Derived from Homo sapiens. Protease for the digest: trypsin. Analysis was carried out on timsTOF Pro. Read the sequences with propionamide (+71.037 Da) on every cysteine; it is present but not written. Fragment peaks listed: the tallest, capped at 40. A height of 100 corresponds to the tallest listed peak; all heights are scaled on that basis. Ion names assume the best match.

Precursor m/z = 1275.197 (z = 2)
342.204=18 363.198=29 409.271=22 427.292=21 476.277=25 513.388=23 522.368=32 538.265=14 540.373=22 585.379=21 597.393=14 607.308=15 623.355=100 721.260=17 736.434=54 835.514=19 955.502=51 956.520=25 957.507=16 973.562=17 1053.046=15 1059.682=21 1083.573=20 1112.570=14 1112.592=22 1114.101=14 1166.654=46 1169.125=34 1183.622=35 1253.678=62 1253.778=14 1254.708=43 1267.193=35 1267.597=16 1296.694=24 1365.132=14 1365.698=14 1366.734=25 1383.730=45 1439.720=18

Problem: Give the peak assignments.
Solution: 363.198 = y3, 476.277 = y4, 623.355 = y5, 736.434 = y6, 835.514 = y7, 1166.654 = y10, 1253.678 = y11, 1112.570 = y20++, 1169.125 = y21++, 427.292 = b4, 540.373 = b5, 597.393 = b6, 955.502 = b9, 1183.622 = b11, 1296.694 = b12, 1383.730 = b13, 1053.046 = y19-H2O++, 522.368 = b5-H2O, 1366.734 = b13-NH3

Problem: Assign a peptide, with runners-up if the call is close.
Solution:
  VLITLGDQDIDLSPSFVIFLSTR, probability 99%

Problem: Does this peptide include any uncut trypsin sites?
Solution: None present.

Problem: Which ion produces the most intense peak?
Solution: The ion at m/z 623.355 is y5, corresponding to the last 5 residues (FLSTR), charge 1+.

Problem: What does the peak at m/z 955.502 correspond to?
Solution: That's b9 at m/z 955.502, in other words the first 9 residues (VLITLGDQD), charge 1+.

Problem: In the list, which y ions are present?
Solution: y3, y4, y5, y6, y7, y10, y11, y20 and y21.